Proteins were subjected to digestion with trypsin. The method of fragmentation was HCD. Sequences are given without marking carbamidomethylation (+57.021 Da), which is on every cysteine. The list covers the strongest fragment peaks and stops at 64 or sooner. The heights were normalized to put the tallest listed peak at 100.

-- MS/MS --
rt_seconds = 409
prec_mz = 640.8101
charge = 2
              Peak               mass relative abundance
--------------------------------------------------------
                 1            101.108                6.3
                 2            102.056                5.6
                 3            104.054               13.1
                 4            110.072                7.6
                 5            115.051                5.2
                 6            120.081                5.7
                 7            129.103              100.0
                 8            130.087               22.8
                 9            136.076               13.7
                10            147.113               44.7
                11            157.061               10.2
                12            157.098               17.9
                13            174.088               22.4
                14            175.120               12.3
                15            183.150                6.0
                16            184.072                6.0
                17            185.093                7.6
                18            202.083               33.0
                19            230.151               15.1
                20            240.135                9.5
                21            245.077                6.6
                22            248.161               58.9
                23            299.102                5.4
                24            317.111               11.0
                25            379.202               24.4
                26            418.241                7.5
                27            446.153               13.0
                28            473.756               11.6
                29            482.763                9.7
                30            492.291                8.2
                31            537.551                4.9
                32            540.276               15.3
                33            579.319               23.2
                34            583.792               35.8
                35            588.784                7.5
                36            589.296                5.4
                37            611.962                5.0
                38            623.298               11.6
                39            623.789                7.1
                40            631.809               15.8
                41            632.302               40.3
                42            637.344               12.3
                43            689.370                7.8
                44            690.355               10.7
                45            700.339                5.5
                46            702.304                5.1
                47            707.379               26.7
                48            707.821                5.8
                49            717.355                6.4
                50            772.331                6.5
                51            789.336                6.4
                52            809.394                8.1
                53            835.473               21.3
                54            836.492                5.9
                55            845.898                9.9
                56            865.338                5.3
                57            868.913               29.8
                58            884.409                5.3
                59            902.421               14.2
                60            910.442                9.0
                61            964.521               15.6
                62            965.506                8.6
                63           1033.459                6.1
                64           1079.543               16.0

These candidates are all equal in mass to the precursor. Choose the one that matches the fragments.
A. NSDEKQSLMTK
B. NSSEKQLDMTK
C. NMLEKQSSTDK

A
Matched b and y ions stand at 20 for A, 9 for B and 2 for C.

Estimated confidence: secure
Peak identities: y1-H2O at 129.103; y2 at 248.161; y1 at 147.113; precursor-NH3²⁺ at 632.302; y10²⁺ at 583.792; b2 at 202.083; y6 at 707.379; y3 at 379.202; y5 at 579.319; y1-NH3 at 130.087; a2 at 174.088; y7 at 835.473; y9 at 1079.543; precursor-H2O²⁺ at 631.809; y8 at 964.521; y9²⁺ at 540.276; y2-H2O at 230.151; b8 at 902.421; M immonium at 104.054; b4 at 446.153; y8-H2O²⁺ at 473.756; b3 at 317.111; y6-NH3 at 690.355; y8²⁺ at 482.763; y4 at 492.291; y6-H2O at 689.370; y7²⁺ at 418.241; DE internal at 245.077; b7 at 789.336; K immonium at 101.108; b9 at 1033.459; b2-H2O at 184.072; E immonium at 102.056; b3-H2O at 299.102; b8-H2O at 884.409; b6 at 702.304